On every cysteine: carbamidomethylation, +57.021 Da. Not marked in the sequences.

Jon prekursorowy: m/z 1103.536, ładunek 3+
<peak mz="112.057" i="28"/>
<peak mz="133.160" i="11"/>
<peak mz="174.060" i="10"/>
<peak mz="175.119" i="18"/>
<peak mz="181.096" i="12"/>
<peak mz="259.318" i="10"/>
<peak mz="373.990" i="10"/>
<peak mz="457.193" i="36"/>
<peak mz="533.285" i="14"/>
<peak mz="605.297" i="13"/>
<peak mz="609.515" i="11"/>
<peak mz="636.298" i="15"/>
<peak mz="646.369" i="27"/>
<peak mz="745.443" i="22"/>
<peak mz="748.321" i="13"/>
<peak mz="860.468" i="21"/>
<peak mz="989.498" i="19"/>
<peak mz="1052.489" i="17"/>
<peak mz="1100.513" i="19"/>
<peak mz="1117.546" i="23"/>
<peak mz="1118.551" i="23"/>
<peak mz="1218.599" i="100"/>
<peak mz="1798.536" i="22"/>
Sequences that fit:
1) AGLQSGDYITEIDGTPTEEITQEDVLNMLR (confidence 90%)
Chemical formula: C140H226N36O54S
Intensity explained: 61%
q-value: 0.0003
Residues whose order the peaks leave open: A1-I20, N27-L29
Ions assigned: 175.119 = y1, 457.193 = int. PTEE, 533.285 = y4, 646.369 = y5, 745.443 = y6, 860.468 = y7, 989.498 = y8, 1117.546 = y9, 1118.551 = y9 iso1, 1218.599 = y10

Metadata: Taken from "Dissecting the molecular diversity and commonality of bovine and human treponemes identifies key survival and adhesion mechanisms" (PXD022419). The sample: organism: Treponema pedis; material: cell pellet. Digestion of the proteins employed trypsin. The data come from Q Exactive.